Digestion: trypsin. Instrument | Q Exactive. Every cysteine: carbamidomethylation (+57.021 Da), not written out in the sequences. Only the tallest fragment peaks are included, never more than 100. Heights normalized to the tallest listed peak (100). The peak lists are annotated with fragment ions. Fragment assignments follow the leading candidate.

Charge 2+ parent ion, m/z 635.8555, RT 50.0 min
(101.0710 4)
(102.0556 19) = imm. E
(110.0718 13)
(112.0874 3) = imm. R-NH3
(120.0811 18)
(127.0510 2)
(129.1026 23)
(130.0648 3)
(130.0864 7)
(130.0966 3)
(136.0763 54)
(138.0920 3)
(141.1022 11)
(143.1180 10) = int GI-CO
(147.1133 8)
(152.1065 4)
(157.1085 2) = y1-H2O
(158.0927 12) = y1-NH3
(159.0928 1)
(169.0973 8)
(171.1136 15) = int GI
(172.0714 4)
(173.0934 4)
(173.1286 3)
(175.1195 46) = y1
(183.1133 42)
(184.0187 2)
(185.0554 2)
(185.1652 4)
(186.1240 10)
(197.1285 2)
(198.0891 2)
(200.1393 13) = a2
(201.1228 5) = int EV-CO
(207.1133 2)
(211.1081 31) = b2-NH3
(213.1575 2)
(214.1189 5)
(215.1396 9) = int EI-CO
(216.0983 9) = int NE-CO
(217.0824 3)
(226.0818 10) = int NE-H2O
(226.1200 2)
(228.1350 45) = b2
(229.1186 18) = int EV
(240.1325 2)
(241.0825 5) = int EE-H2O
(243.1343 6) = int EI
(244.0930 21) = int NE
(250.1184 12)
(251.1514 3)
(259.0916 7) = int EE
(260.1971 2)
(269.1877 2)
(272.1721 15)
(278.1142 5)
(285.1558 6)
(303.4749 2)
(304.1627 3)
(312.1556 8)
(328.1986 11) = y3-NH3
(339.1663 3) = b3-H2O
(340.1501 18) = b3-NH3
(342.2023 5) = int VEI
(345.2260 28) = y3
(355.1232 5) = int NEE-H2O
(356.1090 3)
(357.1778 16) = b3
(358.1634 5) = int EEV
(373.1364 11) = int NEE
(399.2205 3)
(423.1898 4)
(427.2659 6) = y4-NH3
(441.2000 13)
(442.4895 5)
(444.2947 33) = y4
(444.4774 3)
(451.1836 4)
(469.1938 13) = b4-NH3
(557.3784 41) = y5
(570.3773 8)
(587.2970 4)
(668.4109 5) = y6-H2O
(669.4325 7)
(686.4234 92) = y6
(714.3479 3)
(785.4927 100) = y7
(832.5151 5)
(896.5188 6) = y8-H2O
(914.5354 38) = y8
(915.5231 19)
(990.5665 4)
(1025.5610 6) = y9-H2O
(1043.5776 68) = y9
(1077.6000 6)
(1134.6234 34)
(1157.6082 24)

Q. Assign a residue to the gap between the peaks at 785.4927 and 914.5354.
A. A gap of 129.0427 fits glutamate (E), residue mass 129.0426.

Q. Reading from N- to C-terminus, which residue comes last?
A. Arginine, i.e. R.

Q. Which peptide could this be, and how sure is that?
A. LNEEVEIVGIR
Estimated confidence: secure, 99%
Not ruled out: nothing close

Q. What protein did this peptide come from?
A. Elongation factor Tu (tufA, A0A0B7GXP9, Treponema phagedenis), residues 240 to 250.

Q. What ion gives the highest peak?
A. m/z 785.4927 is assigned as y7, that is, the last 7 residues (VEIVGIR), charge 1+.